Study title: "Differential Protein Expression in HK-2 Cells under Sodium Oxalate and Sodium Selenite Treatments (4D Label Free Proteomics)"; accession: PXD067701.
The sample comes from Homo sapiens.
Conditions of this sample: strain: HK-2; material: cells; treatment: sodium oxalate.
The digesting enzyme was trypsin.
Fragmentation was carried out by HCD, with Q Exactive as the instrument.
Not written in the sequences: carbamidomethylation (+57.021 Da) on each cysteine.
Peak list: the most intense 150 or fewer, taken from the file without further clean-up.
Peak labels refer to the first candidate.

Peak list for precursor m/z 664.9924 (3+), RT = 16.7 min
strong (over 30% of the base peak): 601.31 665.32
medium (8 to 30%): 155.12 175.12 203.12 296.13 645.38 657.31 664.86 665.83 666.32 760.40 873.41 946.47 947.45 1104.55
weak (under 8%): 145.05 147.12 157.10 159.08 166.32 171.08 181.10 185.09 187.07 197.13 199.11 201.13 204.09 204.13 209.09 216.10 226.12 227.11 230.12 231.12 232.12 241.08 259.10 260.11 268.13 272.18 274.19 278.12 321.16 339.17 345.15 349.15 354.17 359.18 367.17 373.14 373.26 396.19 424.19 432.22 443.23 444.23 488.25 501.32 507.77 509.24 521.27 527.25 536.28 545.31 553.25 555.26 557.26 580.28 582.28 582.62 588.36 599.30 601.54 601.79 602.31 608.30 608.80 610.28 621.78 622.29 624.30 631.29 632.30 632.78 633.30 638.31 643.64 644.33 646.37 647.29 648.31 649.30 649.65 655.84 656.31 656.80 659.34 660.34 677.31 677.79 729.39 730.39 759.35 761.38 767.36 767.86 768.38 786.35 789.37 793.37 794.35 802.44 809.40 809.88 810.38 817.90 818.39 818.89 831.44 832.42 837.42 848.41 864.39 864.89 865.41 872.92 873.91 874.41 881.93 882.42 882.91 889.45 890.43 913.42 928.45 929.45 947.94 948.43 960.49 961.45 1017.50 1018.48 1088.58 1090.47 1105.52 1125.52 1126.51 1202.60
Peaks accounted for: 175.12 (y1 +R), 432.22 (y3 +QE), 545.31 (y4 +L), 659.34 (y5 +N), 730.39 (y6 +A), 831.44 (y7 +T), 960.49 (y8 +E), 1088.58 (y9 +K), 1202.60 (y10 +N), 767.36 (y13²⁺ +DES), 817.90 (y14²⁺ +T), 881.93 (y15²⁺ +Q), 947.45 (y16²⁺ +M), 231.12 (b2 +VM), 359.18 (b3 +Q), 632.30 (b11²⁺), 536.28 (y9-NH3²⁺), 872.92 (y15-H2O²⁺), 873.41 (y15-NH3²⁺), 203.12 (a2), 204.13 (a2 isotope), 232.12 (b2 isotope), 767.86 (y13²⁺ isotope), 873.91 (y15-NH3²⁺ isotope), 874.41 (y15-NH3²⁺ 2nd isotope)
Sequence: VMQTDESNKETANLQER - 99%
Formula: C79H133N25O33S; Monoisotopic mass: 1991.9218 Da; Precursor mass error: +16.8 ppm; Matched intensity: 18%; From protein: Biorientation of chromosomes in cell division protein 1-like 1 (BOD1L1, Q8NFC6); Organism: Homo sapiens; Neutral mass: 1991.955 Da; Order not fixed by the main ion series: D5-S7, Q15-E16